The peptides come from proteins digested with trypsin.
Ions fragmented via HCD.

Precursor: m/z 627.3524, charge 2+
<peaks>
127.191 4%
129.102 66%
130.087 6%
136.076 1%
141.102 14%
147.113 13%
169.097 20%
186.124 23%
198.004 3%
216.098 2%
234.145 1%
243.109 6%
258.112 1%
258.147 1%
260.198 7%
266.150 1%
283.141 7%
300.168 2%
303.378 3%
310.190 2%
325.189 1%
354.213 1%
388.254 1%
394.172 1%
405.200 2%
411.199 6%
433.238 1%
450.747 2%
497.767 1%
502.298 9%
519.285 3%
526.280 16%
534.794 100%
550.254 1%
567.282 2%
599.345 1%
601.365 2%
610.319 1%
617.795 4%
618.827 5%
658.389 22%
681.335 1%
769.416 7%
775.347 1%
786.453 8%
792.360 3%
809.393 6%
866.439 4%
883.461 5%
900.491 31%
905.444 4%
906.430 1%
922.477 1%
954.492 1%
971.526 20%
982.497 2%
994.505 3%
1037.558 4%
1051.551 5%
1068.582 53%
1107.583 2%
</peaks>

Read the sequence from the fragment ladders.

Since the precursor at m/z 627.3524 has charge 2+, its neutral mass is 1252.690 Da.

y fragments, read from the C-terminus, starting with one water and one proton (19.018):
y1 147.113: +128.095 = K
y2 260.198: +113.085 = L/I
y3 388.254: +128.056 = Q
y4 502.298: +114.044 = N
y5 601.365: +99.067 = V
y6 658.389: +57.024 = G
y7 786.453: +128.064 = Q
y8 900.491: +114.038 = N
y9 971.526: +71.035 = A
y10 1068.582: +97.056 = P
MH+ minus the last y ion: 185.12 = a gap that could be G + K

b ions in order from the N-terminus, measured from a proton (1.007):
b2 186.124: +185.117 = a gap that could be G + K
b4 354.213: +168.089 = a gap that could be A + P
b 866.439: +512.226 = an open gap
b 994.505: +128.066 = Q
b 1107.583: +113.078 = L/I
Gap between the last b ion and the whole peptide (MH+, less water): 128.10 = K

From these steps alone: [185.117]PANQGVNQLK. L stands for leucine or isoleucine, which have the same mass.

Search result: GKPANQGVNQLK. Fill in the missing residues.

185.117: GK, 185.116 by calculation
Total: 1252.689 Da calculated, 1252.690 Da from the precursor.

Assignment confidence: firm
Identified fragments:
- y1, 147.11
- y2, 260.20
- y3, 388.25
- y4, 502.30
- y5, 601.37
- y6, 658.39
- y7, 786.45
- y8, 900.49
- y8^2, 450.75
- y9, 971.53
- y10, 1068.58
- y10^2, 534.79
- b2, 186.12
- b4, 354.21
- b9, 866.44
- b10, 994.51
- b11, 1107.58
- y1-H2O, 129.10
- y1-NH3, 130.09
- y7-NH3, 769.42
- y8-NH3, 883.46
- y9-NH3, 954.49
- y10-NH3, 1051.55
- y10-NH3^2, 526.28
- b2-NH3, 169.10
- b3-NH3, 266.15
- int(NQ), 243.11
- int(PAN), 283.14
- int(PANQ), 411.20